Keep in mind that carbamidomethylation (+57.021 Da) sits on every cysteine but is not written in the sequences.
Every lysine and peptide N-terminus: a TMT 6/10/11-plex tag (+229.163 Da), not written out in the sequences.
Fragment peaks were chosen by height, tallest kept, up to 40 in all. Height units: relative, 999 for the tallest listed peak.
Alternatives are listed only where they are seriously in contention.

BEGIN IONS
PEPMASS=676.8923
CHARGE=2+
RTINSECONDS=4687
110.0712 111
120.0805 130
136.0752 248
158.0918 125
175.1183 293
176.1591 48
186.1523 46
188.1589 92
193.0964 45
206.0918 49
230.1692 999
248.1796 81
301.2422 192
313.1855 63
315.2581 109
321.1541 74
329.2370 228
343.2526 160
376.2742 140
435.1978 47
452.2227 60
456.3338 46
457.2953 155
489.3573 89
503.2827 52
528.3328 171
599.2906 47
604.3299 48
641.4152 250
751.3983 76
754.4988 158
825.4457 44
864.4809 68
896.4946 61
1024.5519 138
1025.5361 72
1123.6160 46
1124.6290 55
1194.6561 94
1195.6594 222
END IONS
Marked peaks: 175.12: y1 +R, 452.22: y4 +GGY, 599.29: y5 +F, 896.49: y8 +ALL, 1024.55: y9 +Q, 329.24: b1 +V, 457.30: b2 +Q, 528.33: b3 +A, 641.42: b4 +L, 754.50: b5 +L, 158.09: y1-NH3, 321.15: y2-NH3, 435.20: y4-NH3, 301.24: a1, 313.19: int QAL, 120.08: F immonium, 136.08: Y immonium, 230.17: tag ion
Suggested sequence: VQALLFGGYR
Estimated confidence: 0.99
Runners-up: none found
Molecular formula: C61[13C]4H102N15[15N]O15
Precursor mass error: -8.5 ppm
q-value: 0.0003
Organism: Mus musculus
Order taken from the database: G7-Y9

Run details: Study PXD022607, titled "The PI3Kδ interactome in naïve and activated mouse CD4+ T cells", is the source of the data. The sample comes from Mus musculus. Sample conditions: material: CD4+ T cell blasts; extract: streptavidin affinity purification; mixed: p110δ-AviTag vs control pull-down, unstimulated vs TCR-stimulated. The protein sample was treated with trypsin for digestion. MS/MS on Q Exactive Plus, fragmentation by HCD.